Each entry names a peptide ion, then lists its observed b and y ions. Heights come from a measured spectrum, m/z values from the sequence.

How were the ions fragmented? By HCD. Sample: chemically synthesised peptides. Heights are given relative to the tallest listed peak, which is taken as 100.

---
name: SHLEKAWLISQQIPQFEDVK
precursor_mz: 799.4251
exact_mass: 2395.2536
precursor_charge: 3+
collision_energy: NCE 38
moz: [862.430, 225.098, 338.182, 637.319, 246.181, 666.357, 467.225, 147.113, 852.436, 965.520, 965.525, 975.515, 1078.604, 483.264, 595.320, 361.208, 490.251, 431.719]
rel: [100, 92, 35, 28, 28, 22, 19, 16, 16, 16, 16, 13, 13, 12, 6, 5, 5, 4]
ion: ["y7", "b2", "b3", "y5", "y2", "b6", "b4", "y1", "b7", "b8", "y16++", "y8", "b9", "b8++", "b5", "y3", "y4", "y7++"]

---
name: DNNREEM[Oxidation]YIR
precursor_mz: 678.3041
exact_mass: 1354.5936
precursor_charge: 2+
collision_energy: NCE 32
moz: [620.791, 175.119, 758.306, 629.264, 1068.405, 856.387, 598.302, 1181.489, 451.266, 905.342, 230.077, 727.344, 288.203, 500.221, 453.175, 563.769, 534.706, 506.748, 344.120, 379.657]
rel: [100, 46, 20, 13, 10, 10, 9, 9, 9, 9, 6, 6, 6, 6, 6, 4, 3, 2, 1, 1]
ion: ["y9++", "y1", "b6", "b5", "b8", "y6", "y4", "b9", "y3", "b7", "b2", "y5", "y2", "b4", "b7++", "y8++", "b8++", "y7++", "b3", "b6++"]

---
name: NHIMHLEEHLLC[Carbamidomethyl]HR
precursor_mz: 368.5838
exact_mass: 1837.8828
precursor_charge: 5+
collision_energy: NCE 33
moz: [472.209, 585.293, 175.119, 312.178, 252.109, 365.193, 698.377, 418.221, 293.150, 279.150, 349.692, 547.264, 496.234, 236.608, 156.593, 633.293, 448.559, 603.806, 482.743, 317.150, 835.436, 438.213, 492.240, 1004.462, 373.692, 502.735, 402.873, 672.336, 964.478, 322.164, 1093.521, 875.419, 746.377]
rel: [100, 86, 79, 49, 49, 39, 35, 21, 17, 11, 11, 10, 8, 8, 8, 7, 6, 5, 5, 4, 4, 4, 2, 2, 2, 2, 2, 2, 1, 1, 1, 1, 1]
ion: ["y3", "y4", "y1", "y2", "b2", "b3", "y5", "y6++", "y4++", "y6+++", "y5++", "y8++", "b4", "y3++", "y2++", "b5", "y10+++", "y9++", "y7++", "b5++", "y6", "b7++", "y11+++", "b8", "b6++", "b8++", "y9+++", "y10++", "y7", "y7+++", "y8", "b7", "b6"]